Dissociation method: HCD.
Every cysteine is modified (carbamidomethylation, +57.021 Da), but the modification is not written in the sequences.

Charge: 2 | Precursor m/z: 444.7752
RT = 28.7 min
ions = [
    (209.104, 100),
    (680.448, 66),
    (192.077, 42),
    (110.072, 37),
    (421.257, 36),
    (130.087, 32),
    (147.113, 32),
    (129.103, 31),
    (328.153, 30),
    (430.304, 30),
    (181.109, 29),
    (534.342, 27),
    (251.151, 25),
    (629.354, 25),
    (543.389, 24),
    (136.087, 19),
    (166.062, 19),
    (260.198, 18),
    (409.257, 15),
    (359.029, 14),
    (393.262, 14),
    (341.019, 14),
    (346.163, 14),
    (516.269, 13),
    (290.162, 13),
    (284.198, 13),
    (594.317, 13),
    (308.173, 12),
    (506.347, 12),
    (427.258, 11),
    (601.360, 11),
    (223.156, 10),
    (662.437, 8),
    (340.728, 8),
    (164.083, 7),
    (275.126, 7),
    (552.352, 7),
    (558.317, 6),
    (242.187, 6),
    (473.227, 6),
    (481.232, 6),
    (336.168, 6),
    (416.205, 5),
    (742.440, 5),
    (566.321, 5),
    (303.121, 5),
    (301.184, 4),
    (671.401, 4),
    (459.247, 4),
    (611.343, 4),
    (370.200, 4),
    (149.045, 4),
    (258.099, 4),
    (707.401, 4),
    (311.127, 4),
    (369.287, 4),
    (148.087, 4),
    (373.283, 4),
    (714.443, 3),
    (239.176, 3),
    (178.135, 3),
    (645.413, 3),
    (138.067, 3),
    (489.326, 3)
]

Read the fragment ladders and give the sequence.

The precursor appears at m/z 444.7752 with charge 2+; its neutral mass is 887.536 Da.

y ions, from the C-terminus, starting at water plus a proton (19.018):
y1 147.113: +128.095 = K
y2 260.198: +113.085 = L/I
y3 373.283: +113.085 = L/I
y4 430.304: +57.021 = G
y5 543.389: +113.085 = L/I
y6 680.448: +137.059 = H
Gap between the last y ion and the whole peptide (MH+): 208.10 = a gap that may be A + H (this step gives no order)

b fragments, read from the N-terminus, starting with one proton (1.007):
b2 209.104: +208.097 = a gap that may be A + H (this step gives no order)
b3 346.163: +137.059 = H
b4 459.247: +113.084 = L/I
b5 516.269: +57.022 = G
b6 629.354: +113.085 = L/I
b7 742.440: +113.086 = L/I
From the final b ion to the full peptide (MH+, water subtracted): 128.09 = K

Putting the steps together: <208.097>HLGLLK. This is not a full sequence. Each L may be isoleucine.

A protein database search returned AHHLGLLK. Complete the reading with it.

The gap of 208.097 is AH, calculated 208.096.
Whole peptide: calculated 887.534 Da, measured 887.536.

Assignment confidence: secure, 99%
Fragment ions: 209.104 -> b2, 680.448 -> y6, 110.072 -> imm H, 421.257 -> int(HLGL), 130.087 -> y1-NH3, 147.113 -> y1, 129.103 -> y1-H2O, 328.153 -> b3-H2O, 430.304 -> y4, 181.109 -> a2, 251.151 -> int(HL), 629.354 -> b6, 543.389 -> y5, 260.198 -> y2, 409.257 -> y7^2, 346.163 -> b3, 516.269 -> b5, 284.198 -> int(LGL), 308.173 -> int(HLG), 601.360 -> a6, 223.156 -> int(HL-CO), 340.728 -> y6^2, 275.126 -> int(HH), 242.187 -> y2-H2O, 742.440 -> b7, 459.247 -> b4, 611.343 -> b6-H2O, 373.283 -> y3, 714.443 -> a7